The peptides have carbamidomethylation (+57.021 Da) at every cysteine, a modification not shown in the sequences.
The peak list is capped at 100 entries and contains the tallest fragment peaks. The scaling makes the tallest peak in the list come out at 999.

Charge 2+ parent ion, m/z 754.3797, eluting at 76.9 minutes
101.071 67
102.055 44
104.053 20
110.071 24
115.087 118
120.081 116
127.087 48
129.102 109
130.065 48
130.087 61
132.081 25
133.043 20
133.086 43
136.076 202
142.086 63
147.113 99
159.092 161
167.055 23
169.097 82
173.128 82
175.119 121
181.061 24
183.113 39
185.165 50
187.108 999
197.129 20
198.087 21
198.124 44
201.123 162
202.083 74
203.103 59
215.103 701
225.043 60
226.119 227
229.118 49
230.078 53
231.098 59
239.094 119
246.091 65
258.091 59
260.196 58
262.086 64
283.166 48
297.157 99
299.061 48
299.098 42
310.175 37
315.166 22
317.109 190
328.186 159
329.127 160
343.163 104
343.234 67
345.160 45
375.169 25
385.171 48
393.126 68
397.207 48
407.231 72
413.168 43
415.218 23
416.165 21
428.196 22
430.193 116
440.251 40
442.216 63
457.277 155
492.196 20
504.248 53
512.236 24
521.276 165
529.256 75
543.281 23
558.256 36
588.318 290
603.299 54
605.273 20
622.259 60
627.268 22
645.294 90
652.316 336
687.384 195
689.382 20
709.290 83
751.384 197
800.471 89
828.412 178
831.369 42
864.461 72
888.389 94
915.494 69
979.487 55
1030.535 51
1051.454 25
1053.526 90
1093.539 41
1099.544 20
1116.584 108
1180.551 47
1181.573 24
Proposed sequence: DVLSNDLVMNM(ox)LK, 99%
PTMs: oxidation on M11
Theoretical neutral mass: 1506.7422 Da
Bond coverage: 11 of 12
Protein match: Fructose-1,6-bisphosphatase 1 (FBP1, P09467)
Position in protein: 75-87
Taxon: Homo sapiens
Neutral mass: 1506.745 Da
Order not fixed by the main ion series: D1-V2
Peak labels:
mz,ion
147.113,y1
260.196,y2
407.231,y3
521.276,y4
652.316,y5
751.384,y6
864.461,y7
979.487,y8
1093.539,y9
215.103,b2
328.186,b3
415.218,b4
529.256,b5
129.102,y1-H2O
130.087,y1-NH3
343.234,y3-CH4SO
457.277,y4-CH4SO
504.248,y4-NH3
588.318,y5-CH4SO
687.384,y6-CH4SO
800.471,y7-CH4SO
915.494,y8-CH4SO
310.175,b3-H2O
397.207,b4-H2O
512.236,b5-NH3
627.268,b6-NH3
187.108,a2
297.157,internal-LSN-H2O
299.098,internal-SND-H2O
315.166,internal-LSN
317.109,internal-SND
343.163,internal-NDL
345.160,internal-VMN
375.169,internal-NM(ox)L
393.126,internal-MNM(ox)
430.193,internal-LSND
492.196,internal-VMNM(ox)
104.053,imm. M

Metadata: The sample derives from Homo sapiens. Recorded for this sample: material: primary macrophages; treatment: uninfected; time: 6 h; extract: phosphopeptide enrichment (iron affinity); method: Q Exactive positive DDA top10 HCD, 110 min gradient. Fragmentation method: HCD.